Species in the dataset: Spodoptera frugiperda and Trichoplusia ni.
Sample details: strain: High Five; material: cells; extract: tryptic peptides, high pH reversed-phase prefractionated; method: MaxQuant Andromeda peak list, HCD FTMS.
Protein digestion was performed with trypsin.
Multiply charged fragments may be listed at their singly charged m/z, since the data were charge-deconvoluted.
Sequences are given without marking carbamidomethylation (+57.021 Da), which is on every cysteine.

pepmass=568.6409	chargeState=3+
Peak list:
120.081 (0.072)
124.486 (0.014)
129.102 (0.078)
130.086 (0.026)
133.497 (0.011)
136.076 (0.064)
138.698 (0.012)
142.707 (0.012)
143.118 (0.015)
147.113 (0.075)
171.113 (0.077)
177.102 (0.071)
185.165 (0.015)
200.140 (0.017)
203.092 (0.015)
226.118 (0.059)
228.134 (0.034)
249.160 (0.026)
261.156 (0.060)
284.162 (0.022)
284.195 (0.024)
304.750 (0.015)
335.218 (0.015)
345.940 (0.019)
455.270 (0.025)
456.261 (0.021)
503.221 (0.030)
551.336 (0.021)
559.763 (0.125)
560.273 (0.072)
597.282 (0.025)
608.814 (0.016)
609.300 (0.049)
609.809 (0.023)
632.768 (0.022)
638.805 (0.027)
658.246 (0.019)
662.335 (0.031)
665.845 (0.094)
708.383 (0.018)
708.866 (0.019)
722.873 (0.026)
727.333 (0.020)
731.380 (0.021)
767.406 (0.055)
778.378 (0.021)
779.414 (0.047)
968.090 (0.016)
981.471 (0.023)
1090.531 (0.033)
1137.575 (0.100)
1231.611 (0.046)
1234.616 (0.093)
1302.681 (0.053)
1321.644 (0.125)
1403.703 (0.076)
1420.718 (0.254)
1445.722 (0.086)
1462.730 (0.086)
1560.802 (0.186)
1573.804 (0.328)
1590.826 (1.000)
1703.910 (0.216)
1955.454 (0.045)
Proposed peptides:
1. IGIVSPGVPMEIVLNK plus a calcium ion in place of two protons (+37.947 Da), site not determined	probable, 90%
Protein: Hypoxia up-regulated protein 1 (LOC113508064, A0A7E5X2D5) | Protein positions: 41-56 | Organism: Trichoplusia ni | Measured neutral mass: 1702.901 Da
Annotation: 1590.826 y15; 1573.804 y15-NH3; 1420.718 y13; 1703.910 parent; 1321.644 y12; 1137.575 y10; 1234.616 y11; 129.102 y1-H2O; 171.113 b2; 1403.703 y13-NH3; 147.113 y1; 261.156 y2; 767.406 y14^2; 609.300 y11-NH3^2; 1231.611 b12; 228.134 internal-LN; 130.086 y1-NH3; 284.195 b3; 981.471 y8; 284.162 internal-VSP; 200.140 internal-LN-CO; 608.814 y11-H2O^2; 143.118 a2